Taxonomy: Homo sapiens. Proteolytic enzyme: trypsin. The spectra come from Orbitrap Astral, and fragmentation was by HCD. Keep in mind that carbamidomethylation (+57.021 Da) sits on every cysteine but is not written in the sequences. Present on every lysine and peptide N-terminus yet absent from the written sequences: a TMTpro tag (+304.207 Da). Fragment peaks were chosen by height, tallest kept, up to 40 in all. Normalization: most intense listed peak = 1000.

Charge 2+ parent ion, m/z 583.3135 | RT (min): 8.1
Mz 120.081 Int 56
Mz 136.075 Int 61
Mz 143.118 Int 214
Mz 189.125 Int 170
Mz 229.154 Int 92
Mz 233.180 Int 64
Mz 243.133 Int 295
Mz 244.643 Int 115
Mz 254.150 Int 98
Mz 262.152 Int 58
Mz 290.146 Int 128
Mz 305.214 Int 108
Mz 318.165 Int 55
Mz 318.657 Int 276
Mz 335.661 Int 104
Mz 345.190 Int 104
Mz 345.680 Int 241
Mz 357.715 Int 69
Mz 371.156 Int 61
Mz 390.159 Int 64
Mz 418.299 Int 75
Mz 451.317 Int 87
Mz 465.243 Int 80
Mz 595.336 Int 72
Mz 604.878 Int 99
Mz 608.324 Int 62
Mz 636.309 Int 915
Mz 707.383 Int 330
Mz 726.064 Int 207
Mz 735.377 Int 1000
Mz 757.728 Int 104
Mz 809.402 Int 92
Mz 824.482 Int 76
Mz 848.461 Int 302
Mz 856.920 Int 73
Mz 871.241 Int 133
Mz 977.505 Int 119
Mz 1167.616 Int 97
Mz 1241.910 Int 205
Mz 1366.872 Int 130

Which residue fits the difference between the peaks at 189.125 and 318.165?
Here the gap is 129.040, a match for glutamate (E) with its residue mass of 129.043.

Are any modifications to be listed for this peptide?
None to report.

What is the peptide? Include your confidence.
CNGVLEGI
P(correct): 98%

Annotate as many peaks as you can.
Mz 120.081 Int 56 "unassigned"
Mz 136.075 Int 61 "unassigned"
Mz 143.118 Int 214 "unassigned"
Mz 189.125 Int 170 "y2"
Mz 229.154 Int 92 "unassigned"
Mz 233.180 Int 64 "unassigned"
Mz 243.133 Int 295 "int. LE"
Mz 244.643 Int 115 "unassigned"
Mz 254.150 Int 98 "unassigned"
Mz 262.152 Int 58 "unassigned"
Mz 290.146 Int 128 "unassigned"
Mz 305.214 Int 108 "cleaved tag"
Mz 318.165 Int 55 "y3"
Mz 318.657 Int 276 "unassigned"
Mz 335.661 Int 104 "unassigned"
Mz 345.190 Int 104 "unassigned"
Mz 345.680 Int 241 "unassigned"
Mz 357.715 Int 69 "unassigned"
Mz 371.156 Int 61 "unassigned"
Mz 390.159 Int 64 "unassigned"
Mz 418.299 Int 75 "unassigned"
Mz 451.317 Int 87 "unassigned"
Mz 465.243 Int 80 "b1"
Mz 595.336 Int 72 "unassigned"
Mz 604.878 Int 99 "unassigned"
Mz 608.324 Int 62 "unassigned"
Mz 636.309 Int 915 "b3"
Mz 707.383 Int 330 "a4"
Mz 726.064 Int 207 "unassigned"
Mz 735.377 Int 1000 "b4"
Mz 757.728 Int 104 "unassigned"
Mz 809.402 Int 92 "unassigned"
Mz 824.482 Int 76 "unassigned"
Mz 848.461 Int 302 "b5"
Mz 856.920 Int 73 "unassigned"
Mz 871.241 Int 133 "unassigned"
Mz 977.505 Int 119 "b6"
Mz 1167.616 Int 97 "unassigned"
Mz 1241.910 Int 205 "unassigned"
Mz 1366.872 Int 130 "unassigned"

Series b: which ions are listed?
b1, b3, b4, b5 and b6.